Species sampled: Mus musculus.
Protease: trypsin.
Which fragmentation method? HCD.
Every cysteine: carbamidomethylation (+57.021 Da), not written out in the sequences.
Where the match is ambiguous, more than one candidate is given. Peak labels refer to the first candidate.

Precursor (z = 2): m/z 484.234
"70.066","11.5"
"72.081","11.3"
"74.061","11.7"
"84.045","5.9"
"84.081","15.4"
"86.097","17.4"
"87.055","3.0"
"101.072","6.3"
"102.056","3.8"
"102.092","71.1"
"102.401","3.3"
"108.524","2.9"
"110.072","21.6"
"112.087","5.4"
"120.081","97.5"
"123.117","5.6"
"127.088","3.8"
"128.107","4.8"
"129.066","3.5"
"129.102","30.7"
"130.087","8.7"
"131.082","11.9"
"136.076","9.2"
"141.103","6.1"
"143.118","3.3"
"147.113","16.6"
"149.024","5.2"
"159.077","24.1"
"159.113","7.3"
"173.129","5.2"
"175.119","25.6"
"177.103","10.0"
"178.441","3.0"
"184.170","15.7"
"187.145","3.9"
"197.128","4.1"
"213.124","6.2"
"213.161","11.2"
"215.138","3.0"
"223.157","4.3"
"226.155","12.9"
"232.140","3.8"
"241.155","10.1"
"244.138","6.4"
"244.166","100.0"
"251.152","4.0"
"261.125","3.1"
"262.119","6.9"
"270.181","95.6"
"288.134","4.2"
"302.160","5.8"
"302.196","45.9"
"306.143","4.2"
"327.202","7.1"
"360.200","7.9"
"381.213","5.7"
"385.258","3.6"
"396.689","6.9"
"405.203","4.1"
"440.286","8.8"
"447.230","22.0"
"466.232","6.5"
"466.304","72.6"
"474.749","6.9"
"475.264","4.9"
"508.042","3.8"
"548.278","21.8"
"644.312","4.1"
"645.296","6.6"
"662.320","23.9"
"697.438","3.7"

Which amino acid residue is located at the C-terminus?
That is arginine (R).

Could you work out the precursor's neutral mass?
Result 966.453 Da; calc: (m/z − 1.00728) × 2.

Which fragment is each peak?
| m/z | ion |
|---|---|
| 175.119 | y1 |
| 232.140 | y2 |
| 360.200 | y3 |
| 447.230 | y4 |
| 548.278 | y5 |
| 662.320 | y6 |
| 405.203 | y7^2 |
| 159.077 | b2 |
| 306.143 | b3 |
| 644.312 | y6-H2O |
| 645.296 | y6-NH3 |
| 396.689 | y7-NH3^2 |
| 288.134 | b3-H2O |
| 74.061 | a1 |
| 131.082 | a2 |
| 84.045 | imm Q-NH3 |
| 87.055 | imm N |
| 101.072 | imm Q |
| 112.087 | imm R-NH3 |
| 120.081 | imm F |

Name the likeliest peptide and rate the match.
TGFNTSQGR (0.99)

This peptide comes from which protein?
Endoplasmic reticulum transmembrane helix translocase (Atp13a1, Q9EPE9), residues 414 to 422.

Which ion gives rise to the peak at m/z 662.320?
The identity of the m/z 662.320 peak is y6: the last 6 residues (NTSQGR), charge 1+.

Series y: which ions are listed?
y1, y2, y3, y4, y5, y6 and y7.

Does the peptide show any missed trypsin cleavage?
No.